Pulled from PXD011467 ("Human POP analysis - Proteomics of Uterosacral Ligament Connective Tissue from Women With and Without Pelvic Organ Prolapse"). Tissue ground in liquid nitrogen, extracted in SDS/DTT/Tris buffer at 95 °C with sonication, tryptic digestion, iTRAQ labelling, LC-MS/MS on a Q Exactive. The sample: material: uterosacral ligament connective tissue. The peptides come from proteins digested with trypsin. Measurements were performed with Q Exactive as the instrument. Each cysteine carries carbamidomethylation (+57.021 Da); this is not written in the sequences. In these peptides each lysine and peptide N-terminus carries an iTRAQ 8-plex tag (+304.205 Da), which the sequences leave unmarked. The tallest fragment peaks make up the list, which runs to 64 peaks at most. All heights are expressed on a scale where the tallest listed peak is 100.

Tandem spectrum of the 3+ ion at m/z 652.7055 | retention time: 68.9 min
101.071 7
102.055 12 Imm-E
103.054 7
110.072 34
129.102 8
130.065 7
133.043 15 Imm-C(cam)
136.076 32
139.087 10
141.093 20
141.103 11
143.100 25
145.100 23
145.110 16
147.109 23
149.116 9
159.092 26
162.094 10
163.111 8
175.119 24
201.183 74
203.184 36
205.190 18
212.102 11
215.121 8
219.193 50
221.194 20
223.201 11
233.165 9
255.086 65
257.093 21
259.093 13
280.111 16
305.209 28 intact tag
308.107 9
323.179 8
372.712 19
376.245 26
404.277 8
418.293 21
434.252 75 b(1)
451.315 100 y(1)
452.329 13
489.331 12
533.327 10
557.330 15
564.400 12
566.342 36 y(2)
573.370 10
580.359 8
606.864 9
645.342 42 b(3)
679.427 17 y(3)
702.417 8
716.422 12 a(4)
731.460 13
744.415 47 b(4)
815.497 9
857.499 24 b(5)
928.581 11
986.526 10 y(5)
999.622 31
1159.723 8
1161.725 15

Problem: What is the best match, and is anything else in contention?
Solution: EPNVLICFIDK
ID confidence: 99%

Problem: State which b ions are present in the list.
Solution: b1, b3, b4 and b5.